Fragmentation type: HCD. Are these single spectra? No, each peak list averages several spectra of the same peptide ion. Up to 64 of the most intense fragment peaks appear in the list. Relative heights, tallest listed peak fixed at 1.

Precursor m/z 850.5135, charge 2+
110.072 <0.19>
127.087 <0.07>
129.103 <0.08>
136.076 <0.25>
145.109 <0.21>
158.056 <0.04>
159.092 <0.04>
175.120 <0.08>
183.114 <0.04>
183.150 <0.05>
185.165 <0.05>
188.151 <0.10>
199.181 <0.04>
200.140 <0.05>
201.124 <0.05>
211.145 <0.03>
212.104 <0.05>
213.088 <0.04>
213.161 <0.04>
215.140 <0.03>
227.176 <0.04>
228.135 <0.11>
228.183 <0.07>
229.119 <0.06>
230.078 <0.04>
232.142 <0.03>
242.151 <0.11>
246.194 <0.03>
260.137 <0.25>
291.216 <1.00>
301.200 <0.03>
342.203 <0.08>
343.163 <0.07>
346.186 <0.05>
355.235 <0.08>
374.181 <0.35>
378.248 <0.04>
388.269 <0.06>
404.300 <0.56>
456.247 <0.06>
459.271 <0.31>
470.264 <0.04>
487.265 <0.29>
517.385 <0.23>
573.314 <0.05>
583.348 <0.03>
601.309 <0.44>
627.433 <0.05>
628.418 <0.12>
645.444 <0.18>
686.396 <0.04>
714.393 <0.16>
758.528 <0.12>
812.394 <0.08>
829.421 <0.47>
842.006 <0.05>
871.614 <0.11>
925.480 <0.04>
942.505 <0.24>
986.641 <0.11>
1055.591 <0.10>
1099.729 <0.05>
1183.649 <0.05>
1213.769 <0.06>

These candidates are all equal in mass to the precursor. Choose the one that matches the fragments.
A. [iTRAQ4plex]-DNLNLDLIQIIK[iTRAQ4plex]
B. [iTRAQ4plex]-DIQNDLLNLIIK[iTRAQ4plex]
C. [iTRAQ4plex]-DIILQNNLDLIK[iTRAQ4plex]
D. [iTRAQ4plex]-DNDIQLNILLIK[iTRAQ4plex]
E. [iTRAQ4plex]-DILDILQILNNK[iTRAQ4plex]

The answer is A, [iTRAQ4plex]-DNLNLDLIQIIK[iTRAQ4plex].

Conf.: 0.99
Interpreted peaks:
- 145.109: cleaved tag
- 199.181: int. LI-CO
- 200.140: int. NL-CO
- 201.124: int. LD-CO
- 227.176: int. LI
- 228.135: int. NL
- 229.119: int. LD
- 232.142: a1
- 242.151: int. IQ
- 260.137: b1
- 291.216: y1
- 342.203: int. LDL
- 343.163: int. NLD
- 346.186: a2
- 355.235: int. LIQ
- 374.181: b2
- 404.300: y2
- 456.247: int. LNLD
- 459.271: a3
- 470.264: int. DLIQ
- 487.265: b3
- 517.385: y3
- 573.314: a4
- 601.309: b4
- 627.433: y4-H2O
- 628.418: y4-NH3
- 645.444: y4
- 686.396: a5
- 714.393: b5
- 758.528: y5
- 812.394: b6-NH3
- 829.421: b6
- 842.006: precursor-NH3^2+
- 871.614: y6
- 925.480: b7-NH3
- 942.505: b7
- 986.641: y7
- 1055.591: b8
- 1099.729: y8
- 1183.649: b9
- 1213.769: y9